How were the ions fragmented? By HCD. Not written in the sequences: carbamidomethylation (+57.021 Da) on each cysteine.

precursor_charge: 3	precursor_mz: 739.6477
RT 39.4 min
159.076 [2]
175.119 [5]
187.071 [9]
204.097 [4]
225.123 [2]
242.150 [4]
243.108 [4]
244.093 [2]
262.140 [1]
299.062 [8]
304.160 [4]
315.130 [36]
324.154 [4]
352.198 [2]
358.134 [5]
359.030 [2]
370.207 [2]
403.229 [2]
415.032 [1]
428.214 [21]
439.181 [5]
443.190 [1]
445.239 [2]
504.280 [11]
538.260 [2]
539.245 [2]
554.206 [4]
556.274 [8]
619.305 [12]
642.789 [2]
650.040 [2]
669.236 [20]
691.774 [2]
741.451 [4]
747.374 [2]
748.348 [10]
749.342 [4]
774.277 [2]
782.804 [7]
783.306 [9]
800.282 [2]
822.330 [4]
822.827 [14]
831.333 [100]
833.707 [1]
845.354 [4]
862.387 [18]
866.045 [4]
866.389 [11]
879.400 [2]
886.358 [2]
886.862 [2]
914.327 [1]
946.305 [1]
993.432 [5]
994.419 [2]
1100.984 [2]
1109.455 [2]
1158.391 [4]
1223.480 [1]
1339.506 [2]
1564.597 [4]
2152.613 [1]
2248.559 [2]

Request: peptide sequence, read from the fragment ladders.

The 3+ precursor at m/z 739.6477 corresponds to a neutral mass of 2215.921 Da.

y-ion ladder, read starting at the C-terminus, from H2O plus a proton (19.018):
y1 175.119: +156.101 = R
y2 304.160: +129.041 = E
y3 403.229: +99.069 = V
y4 504.280: +101.051 = T
y5 619.305: +115.025 = D
y6 748.348: +129.043 = E
y7 862.387: +114.039 = N
y8 993.432: +131.045 = M
y10 1223.480: +230.048 = perhaps D + D
y 1564.597: +341.117 = an unread stretch
Remaining mass between the last y ion and MH+: 652.33 = an unread stretch

Reading the b ions from the N-terminus, with a proton (1.007) as the start:
b 187.071: +186.064 = possibly W, or A + D, or E + G (order not shown)
b 315.130: +128.059 = Q
b 428.214: +113.084 = L/I
b 556.274: +128.060 = Q

Joining the ladders at b 556.274 and y 1564.597: 97.06 = P

These singly charged ions give only part of the sequence: [186.064]QLQP[341.117][230.048]MNEDTVER. Each L may be isoleucine.

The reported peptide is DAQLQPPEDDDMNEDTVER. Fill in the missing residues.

186.064: DA, 186.064 by calculation
341.117: PED, 341.122 by calculation
230.048: DD, 230.054 by calculation
The peptide's calculated mass is 2215.918 Da.

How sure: 0.99
Ions assigned: 159.076 -> a2, 175.119 -> y1, 187.071 -> b2, 242.150 -> QL internal, 244.093 -> NE internal, 304.160 -> y2, 315.130 -> b3, 324.154 -> PPE internal, 370.207 -> QLQ internal, 403.229 -> y3, 428.214 -> b4, 439.181 -> PPED internal, 504.280 -> y4, 538.260 -> b5-H2O, 539.245 -> b5-NH3, 554.206 -> PPEDD internal, 556.274 -> b5, 619.305 -> y5, 669.236 -> PPEDDD internal, 748.348 -> y6, 782.804 -> y13++, 783.306 -> y13++ M+1, 822.330 -> y14-H2O++, 822.827 -> y14-NH3++, 831.333 -> y14++, 845.354 -> y7-NH3, 862.387 -> y7, 886.358 -> y15-H2O++, 886.862 -> y15-NH3++, 993.432 -> y8, 1223.480 -> y10, 1564.597 -> y13